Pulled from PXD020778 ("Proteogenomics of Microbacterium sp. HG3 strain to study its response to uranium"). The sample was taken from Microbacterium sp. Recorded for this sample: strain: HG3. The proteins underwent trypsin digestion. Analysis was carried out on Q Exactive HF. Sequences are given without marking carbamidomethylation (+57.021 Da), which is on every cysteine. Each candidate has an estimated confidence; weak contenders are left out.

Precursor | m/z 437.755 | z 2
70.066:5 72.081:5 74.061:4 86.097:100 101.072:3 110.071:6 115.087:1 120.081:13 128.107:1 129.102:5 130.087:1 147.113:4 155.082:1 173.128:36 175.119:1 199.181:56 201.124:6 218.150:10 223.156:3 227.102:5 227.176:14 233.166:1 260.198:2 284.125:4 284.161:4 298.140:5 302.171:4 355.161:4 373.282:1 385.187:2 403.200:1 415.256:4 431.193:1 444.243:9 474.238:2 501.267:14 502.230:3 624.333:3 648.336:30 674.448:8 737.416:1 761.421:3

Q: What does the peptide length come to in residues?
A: A total of 8 residues.

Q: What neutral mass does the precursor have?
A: 873.495 Da, from (m/z − 1.00728) × 2.

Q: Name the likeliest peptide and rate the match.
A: LLFGPEAK
Match probability: 99%

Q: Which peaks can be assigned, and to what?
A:
* 70.066 = imm(P)
* 86.097 = imm(L/I)
* 120.081 = imm(F)
* 129.102 = y_1-H2O
* 130.087 = y_1-NH3
* 147.113 = y_1
* 155.082 = int. GP
* 199.181 = a_2
* 201.124 = y_2-NH3
* 218.150 = y_2
* 227.102 = int. PE
* 227.176 = b_2
* 284.125 = int. GPE
* 298.140 = int. PEA
* 355.161 = int. GPEA
* 431.193 = int. FGPE
* 444.243 = y_4
* 501.267 = y_5
* 648.336 = y_6
* 761.421 = y_7

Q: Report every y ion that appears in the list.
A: y1, y2, y4, y5, y6 and y7.

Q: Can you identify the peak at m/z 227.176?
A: Ion: b_2. m/z: 227.176. Corresponds to the first 2 residues (LL), charge 1+.